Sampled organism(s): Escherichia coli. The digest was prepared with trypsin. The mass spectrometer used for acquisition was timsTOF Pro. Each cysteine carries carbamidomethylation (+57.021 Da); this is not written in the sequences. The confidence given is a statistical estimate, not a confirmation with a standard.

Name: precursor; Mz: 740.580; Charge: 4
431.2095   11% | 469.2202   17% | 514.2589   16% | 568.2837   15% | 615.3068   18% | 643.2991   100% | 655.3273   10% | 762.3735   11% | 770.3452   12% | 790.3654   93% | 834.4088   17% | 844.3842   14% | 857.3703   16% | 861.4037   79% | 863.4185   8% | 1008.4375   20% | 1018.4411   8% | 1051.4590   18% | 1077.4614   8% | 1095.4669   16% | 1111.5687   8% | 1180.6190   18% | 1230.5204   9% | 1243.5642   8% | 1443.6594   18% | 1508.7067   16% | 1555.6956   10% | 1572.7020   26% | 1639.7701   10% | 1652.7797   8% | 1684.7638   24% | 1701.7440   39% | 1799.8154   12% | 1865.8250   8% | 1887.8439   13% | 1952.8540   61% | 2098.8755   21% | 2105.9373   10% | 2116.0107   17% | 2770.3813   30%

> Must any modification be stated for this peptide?
Modified: yes (oxidation on M8 and oxidation on M23).

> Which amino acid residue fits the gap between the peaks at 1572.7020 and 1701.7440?
Observed 129.0420, residue mass 129.0426, matched to glutamate (E).

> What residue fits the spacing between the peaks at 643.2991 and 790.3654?
Observed 147.0663, residue mass 147.0684, matched to phenylalanine (F).

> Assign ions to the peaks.
469.2202	y3
568.2837	y4
655.3273	y5
770.3452	y6
857.3703	y7
1243.5642	y10
1443.6594	y12
1572.7020	y13
1701.7440	y14
2098.8755	y17
514.2589	b4
643.2991	b5
790.3654	b6
861.4037	b7
431.2095	b7++
1008.4375	b8
1095.4669	b9
1051.4590	y9-CH4SO
1508.7067	y13-CH4SO
1555.6956	y13-NH3
1887.8439	y16-CH4SO
844.3842	b7-NH3
1077.4614	b9-H2O
615.3068	a5
762.3735	a6

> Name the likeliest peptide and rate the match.
RDLEEFAM(+15.99)SYEESLKEESDSVFM(+15.99)R 99%

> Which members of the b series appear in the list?
b4, b5, b6, b7, b8 and b9.

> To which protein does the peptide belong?
Uncharacterized protein YbeL (ybeL, P0AAU1), residues 57 to 80.

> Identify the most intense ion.
mz=643.2991; ion=b5; description=the first 5 residues (RDLEE), charge 1+